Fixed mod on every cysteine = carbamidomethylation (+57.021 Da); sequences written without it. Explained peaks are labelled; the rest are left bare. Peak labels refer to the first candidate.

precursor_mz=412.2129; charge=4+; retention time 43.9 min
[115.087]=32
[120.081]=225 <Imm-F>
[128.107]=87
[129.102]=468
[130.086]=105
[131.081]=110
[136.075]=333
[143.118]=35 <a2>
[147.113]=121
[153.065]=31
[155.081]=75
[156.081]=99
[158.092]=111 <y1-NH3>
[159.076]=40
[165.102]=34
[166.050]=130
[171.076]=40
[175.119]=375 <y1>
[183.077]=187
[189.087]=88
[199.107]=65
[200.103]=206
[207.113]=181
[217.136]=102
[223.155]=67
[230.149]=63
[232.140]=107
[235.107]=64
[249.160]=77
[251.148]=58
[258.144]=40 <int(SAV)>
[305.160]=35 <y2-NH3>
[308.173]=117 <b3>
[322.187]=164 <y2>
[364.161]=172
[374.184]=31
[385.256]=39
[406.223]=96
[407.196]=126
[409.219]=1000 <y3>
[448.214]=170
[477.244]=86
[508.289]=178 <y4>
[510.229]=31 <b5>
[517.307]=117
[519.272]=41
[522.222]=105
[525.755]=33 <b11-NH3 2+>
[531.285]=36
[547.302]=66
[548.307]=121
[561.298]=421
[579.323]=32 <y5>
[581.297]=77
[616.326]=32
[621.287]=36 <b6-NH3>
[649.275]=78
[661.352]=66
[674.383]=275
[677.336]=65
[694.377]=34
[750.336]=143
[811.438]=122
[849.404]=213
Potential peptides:
#1 VAHSDKPGSTSAVSFR (fairly confident)
Molecular formula: C70H112N22O24 | Explained intensity: 30% | Protein: Vesicle-associated membrane protein-associated protein A (Vapa, Q9WV55) | Protein positions: 206-221 | Protein's organism: Mus musculus | Precursor neutral mass: 1644.822 Da | Residues the ladder does not order: V1-H3, S4-D5, K6-S11

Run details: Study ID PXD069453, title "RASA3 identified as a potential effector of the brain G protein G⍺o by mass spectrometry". The sample analysed here came from Mus musculus. Sample details: material: whole brain lysate immunoprecipitate; treatment: anti-Gαo IP, GDP; dose: 100 µM nucleotide; extract: gel plug in-gel tryptic digest. The proteins had been digested by trypsin. The mass spectrometer was Q Exactive Plus.